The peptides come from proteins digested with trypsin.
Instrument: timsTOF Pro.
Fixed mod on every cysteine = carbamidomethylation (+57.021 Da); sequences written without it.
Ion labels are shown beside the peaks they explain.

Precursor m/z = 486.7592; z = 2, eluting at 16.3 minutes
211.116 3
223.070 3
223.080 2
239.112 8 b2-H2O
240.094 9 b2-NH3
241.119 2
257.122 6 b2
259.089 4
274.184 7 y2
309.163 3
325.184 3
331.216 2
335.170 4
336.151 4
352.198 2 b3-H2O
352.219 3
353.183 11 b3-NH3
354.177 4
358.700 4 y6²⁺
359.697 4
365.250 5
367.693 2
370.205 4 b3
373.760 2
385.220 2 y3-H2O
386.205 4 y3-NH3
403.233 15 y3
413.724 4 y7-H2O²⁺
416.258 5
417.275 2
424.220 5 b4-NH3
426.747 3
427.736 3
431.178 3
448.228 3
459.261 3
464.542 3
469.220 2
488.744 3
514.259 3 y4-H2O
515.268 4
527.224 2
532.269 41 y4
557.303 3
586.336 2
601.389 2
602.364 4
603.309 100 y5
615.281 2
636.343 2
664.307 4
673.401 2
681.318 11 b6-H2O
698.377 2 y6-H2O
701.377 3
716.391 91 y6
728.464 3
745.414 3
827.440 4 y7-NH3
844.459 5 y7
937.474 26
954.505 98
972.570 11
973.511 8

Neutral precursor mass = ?
Neutral mass = 2 × (m/z − 1.00728) = 971.504 Da.

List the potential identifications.
QQLAEEVR
Confidence in the match: 0.99

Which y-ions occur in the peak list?
y2, y3, y4, y5, y6 and y7.